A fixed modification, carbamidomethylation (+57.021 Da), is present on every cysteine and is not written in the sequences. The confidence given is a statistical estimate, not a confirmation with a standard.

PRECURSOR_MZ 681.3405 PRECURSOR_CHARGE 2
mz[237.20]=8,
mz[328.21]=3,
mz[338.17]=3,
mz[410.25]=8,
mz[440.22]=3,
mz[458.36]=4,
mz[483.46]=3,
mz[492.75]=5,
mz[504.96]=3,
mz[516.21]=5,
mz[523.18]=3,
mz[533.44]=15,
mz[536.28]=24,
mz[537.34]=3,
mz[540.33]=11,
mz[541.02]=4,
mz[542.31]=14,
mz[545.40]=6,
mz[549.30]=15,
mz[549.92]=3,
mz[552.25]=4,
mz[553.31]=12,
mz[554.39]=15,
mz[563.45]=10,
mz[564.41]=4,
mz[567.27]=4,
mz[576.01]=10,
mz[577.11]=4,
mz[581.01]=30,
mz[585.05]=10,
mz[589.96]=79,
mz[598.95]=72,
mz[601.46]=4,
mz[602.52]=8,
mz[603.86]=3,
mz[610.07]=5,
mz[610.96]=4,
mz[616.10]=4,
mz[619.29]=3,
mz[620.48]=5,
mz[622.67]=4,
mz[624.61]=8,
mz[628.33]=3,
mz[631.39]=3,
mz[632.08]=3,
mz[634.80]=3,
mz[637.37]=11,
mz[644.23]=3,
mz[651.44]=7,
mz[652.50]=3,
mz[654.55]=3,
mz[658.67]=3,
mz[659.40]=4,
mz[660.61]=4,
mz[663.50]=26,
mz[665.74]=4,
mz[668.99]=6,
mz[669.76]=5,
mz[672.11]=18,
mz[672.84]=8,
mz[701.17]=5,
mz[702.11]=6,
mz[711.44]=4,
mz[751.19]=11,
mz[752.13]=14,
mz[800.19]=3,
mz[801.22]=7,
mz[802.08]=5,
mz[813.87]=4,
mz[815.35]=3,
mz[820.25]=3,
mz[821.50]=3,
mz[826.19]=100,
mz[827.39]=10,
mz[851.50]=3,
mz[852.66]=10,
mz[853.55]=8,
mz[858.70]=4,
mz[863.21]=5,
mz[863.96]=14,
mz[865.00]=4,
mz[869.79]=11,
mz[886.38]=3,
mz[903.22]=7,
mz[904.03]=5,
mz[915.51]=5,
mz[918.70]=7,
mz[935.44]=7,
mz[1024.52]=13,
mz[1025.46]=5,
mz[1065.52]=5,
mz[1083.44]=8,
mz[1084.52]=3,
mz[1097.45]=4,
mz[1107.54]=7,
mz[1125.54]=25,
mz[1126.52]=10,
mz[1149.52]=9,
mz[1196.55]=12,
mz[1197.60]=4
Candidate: IVDVHFDPTTAF (99%)
Formula: C64H92N14O19
Theoretical neutral mass: 1360.6663 Da
Error: +0.1 ppm
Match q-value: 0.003
Protein: Agrin (AGRN, O00468)
Residues: 1203-1214
Organism: Homo sapiens
Precursor neutral mass: 1360.666 Da
Peptide ends: one end was not made by the enzyme
Residues the ladder does not order: I1-V2, H5-F6, P8-T9
Fragment assignments: 237.20 = y2 | 338.17 = y3 | 536.28 = y5 | 935.44 = y8 | 1149.52 = y10 | 328.21 = b3 | 711.44 = b6 | 1024.52 = b9 | 1125.54 = b10 | 563.45 = b10 2+ | 1196.55 = b11 | 598.95 = b11 2+ | 1107.54 = b10-H2O | 589.96 = b11-H2O 2+ | 537.34 = y5 13C | 1025.46 = b9 13C | 1126.52 = b10 13C | 1197.60 = b11 13C

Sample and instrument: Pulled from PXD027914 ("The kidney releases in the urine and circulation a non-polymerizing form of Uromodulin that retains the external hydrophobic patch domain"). The sample was prepared from Homo sapiens. Recorded for this sample: method: Orbitrap Fusion Lumos, chymotrypsin digest, CID. The protease used was chymotrypsin. Fragmentation method: CID. The fragment scans are low resolution (about ±0.5 m/z).